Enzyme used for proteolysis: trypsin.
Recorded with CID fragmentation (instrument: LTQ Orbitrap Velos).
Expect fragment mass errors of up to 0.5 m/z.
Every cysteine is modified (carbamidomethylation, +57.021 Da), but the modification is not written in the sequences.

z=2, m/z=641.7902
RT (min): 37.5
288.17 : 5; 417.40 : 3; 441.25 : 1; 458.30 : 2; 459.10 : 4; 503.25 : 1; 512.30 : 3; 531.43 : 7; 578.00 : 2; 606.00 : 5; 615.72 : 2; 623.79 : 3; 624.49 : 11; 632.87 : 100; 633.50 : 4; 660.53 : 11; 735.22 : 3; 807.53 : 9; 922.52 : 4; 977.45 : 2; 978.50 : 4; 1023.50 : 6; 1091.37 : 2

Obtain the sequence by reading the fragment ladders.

Taking the precursor at m/z 641.7902 with its charge of 2+, we get a neutral mass of 1281.566 Da.

From a start of water plus a proton (19.018), the y ions read from the C-terminal end:
y2 288.17: +269.15 = maybe L/I + R; order not shown
y3 417.40: +129.23 = E
y4 531.43: +114.03 = N
y5 660.53: +129.10 = E
y6 807.53: +147.00 = F
y7 922.52: +114.99 = D
y8 1023.50: +100.98 = T
MH+ - last y ion: 259.07 = maybe C(+57.02) + V, or K/Q + M; order not shown

Partial sequence: {259.07}TDFENE{269.15}.

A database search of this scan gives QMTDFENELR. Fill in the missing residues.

- QM: calculated 259.099, observed 259.07
- LR: calculated 269.185, observed 269.15
Total: 1281.566 Da calculated, 1281.566 Da from the precursor.

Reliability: confident, 99%
Identified fragments:
mz,ion
288.17,y2
417.40,y3
531.43,y4
660.53,y5
807.53,y6
922.52,y7
1023.50,y8
512.30,y8^2
458.30,b4-H2O
977.45,b8-H2O
978.50,b8-NH3
632.87,precursor-H2O^2